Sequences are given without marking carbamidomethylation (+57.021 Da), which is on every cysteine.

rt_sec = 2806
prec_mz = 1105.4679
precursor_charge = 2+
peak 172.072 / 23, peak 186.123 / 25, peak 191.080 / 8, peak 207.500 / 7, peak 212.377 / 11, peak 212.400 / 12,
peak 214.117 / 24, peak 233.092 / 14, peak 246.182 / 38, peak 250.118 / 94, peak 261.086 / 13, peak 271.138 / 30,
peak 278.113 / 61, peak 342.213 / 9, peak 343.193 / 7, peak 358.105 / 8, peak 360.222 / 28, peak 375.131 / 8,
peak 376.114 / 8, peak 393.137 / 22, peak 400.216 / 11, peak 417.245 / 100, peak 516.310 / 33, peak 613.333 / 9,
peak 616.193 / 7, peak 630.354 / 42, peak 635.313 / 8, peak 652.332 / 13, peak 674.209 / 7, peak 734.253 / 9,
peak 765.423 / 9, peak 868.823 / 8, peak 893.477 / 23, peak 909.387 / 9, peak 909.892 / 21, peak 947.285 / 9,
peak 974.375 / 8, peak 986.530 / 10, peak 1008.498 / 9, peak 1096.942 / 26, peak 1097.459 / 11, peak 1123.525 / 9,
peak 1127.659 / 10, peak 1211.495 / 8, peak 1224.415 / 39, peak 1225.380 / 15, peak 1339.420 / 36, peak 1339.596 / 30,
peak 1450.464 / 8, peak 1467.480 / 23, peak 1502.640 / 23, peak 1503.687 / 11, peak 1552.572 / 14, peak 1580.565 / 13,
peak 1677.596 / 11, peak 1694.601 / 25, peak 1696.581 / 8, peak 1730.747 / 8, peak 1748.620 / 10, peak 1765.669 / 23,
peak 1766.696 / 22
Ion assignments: 246.182 y2 | 360.222 y3 | 417.245 y4 | 516.310 y5 | 630.354 y6 | 986.530 y9 | 1123.525 y10 | 1339.596 y12 | 1502.640 y13 | 1730.747 y15 | 909.387 y16 2+ | 278.113 b2 | 393.137 b3 | 1224.415 b10 | 1339.420 b11 | 1467.480 b12 | 1580.565 b13 | 1694.601 b14 | 342.213 y3-H2O | 343.193 y3-NH3 | 400.216 y4-NH3 | 613.333 y6-NH3 | 261.086 b2-NH3 | 375.131 b3-H2O | 376.114 b3-NH3 | 1450.464 b12-NH3 | 1677.596 b14-NH3 | 250.118 a2 | 1552.572 a13 | 1096.942 p-NH3 2+ | 172.072 internal GN | 186.123 internal NV-CO | 214.117 internal NV | 271.138 internal NVG
Plausible peptides: {"NYDSNNYSEDDQINVGNVK + a sodium ion in place of a proton (+21.982 Da) (site open)": "probable, 90%"}
Protein match: Methanol dehydrogenase (Cytochrome) large subunit apoprotein (SAMN04488557_2193, A0A1I7NHC5); Residues: 52-70

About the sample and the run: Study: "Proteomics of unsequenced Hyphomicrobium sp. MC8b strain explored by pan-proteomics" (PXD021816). The sample was obtained from Hyphomicrobium sp. MC8b. Recorded for this sample: strain: MC8b; material: cells; medium: mineral minimal medium; time: exponential phase; genome: PRJEB40967. Proteolytic enzyme: trypsin. Instrument for these spectra: Q Exactive HF.